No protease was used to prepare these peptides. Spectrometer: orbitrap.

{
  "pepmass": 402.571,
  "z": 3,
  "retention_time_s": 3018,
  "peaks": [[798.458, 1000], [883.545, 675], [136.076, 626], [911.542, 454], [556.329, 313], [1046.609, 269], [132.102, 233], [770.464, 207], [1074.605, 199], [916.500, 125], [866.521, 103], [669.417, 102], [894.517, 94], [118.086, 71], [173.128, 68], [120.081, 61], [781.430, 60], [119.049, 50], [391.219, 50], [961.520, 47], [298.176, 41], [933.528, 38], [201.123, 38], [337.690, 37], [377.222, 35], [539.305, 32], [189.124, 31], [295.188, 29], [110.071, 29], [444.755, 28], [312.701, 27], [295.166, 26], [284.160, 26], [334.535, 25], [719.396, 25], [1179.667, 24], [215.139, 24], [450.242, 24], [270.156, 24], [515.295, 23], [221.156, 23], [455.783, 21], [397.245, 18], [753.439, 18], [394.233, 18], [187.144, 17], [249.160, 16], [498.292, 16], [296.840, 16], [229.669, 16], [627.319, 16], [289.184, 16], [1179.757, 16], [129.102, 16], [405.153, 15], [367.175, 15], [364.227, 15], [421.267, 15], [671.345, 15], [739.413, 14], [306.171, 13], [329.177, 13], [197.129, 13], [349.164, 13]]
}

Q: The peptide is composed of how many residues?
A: The peptide has 9 residues.

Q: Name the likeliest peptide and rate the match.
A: RRKDLELYI
Match probability: 0.99

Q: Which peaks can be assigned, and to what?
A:
798.458  b6
883.545  a7
136.076  imm(Y)
911.542  b7
556.329  b4
1046.609  a8
132.102  y1
770.464  a6
1074.605  b8
669.417  b5
894.517  b7-NH3
781.430  b6-NH3
391.219  b6-NH3++
539.305  b4-NH3
295.166  y2
270.156  b4-NH3++
221.156  b3++

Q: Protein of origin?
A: Focadhesin (FOCAD, Q5VW36), residues 1546 to 1554.

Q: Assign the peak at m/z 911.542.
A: What appears at m/z 911.542 is b7, namely the first 7 residues (RRKDLEL), charge 1+.

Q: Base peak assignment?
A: The peak at m/z 798.458 is b6: the first 6 residues (RRKDLE), charge 1+.

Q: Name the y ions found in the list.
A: y1 and y2.